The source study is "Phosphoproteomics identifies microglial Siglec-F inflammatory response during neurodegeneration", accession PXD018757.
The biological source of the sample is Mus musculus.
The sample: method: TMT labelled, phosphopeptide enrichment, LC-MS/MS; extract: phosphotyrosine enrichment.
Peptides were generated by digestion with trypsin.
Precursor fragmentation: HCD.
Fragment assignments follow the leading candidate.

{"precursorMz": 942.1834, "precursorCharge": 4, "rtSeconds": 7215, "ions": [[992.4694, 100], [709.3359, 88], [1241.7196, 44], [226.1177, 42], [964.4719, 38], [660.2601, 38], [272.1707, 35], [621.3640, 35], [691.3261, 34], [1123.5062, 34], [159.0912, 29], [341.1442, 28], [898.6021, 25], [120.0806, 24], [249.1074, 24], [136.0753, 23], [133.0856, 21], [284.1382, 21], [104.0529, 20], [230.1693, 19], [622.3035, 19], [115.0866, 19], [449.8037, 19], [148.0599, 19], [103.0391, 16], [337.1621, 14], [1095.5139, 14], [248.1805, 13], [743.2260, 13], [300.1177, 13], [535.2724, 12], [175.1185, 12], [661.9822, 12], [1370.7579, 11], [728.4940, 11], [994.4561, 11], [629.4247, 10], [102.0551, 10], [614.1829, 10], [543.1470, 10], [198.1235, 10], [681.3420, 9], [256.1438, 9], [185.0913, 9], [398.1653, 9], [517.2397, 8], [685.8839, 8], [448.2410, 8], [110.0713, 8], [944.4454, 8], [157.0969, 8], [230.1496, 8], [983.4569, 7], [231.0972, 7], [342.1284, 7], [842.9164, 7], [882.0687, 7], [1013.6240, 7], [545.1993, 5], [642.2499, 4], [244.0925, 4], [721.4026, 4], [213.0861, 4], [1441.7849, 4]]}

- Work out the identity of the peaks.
  y1 = 175.1185, y2 = 272.1707, y3 = 629.4247, y4 = 728.4940, y6 = 898.6021, y6++ = 449.8037, y7 = 1013.6240, y9 = 1241.7196, y9++ = 621.3640, y10 = 1370.7579, y10++ = 685.8839, y11 = 1441.7849, y11++ = 721.4026, y12++ = 842.9164, y15+++ = 661.9822, b2 = 448.2410, b3 = 535.2724, b4 = 622.3035, b5 = 709.3359, b7 = 992.4694, b8 = 1123.5062, b5-H2O = 691.3261, a5 = 681.3420, a7 = 964.4719, a8 = 1095.5139, int SP-CO = 157.0969, int SP = 185.0913, int PQ-CO = 198.1235, int DP = 213.0861, int PQ = 226.1177, int QD = 244.0925, int PW-CO = 256.1438, int PW = 284.1382, int DPS = 300.1177, int PQD = 341.1442, int PQDG = 398.1653, int PSDY[Phospho] = 543.1470, int PSDY[Phospho]A = 614.1829, int PQDGFD = 660.2601, int PSDY[Phospho]AE = 743.2260, Imm-E = 102.0551, Imm-M = 104.0529, Imm-F = 120.0806, Imm-Y = 136.0753, Imm-W = 159.0912, whole tag = 230.1693

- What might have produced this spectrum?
  * [TMT6plex]-SMSSSPWMPQDGFDPSDY[Phospho]AEPMDAVVK[TMT6plex]PR (98%)

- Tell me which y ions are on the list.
  y1, y2, y3, y4, y6, y7, y9, y10, y11, y12 and y15.

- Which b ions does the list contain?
  b2, b3, b4, b5, b7 and b8.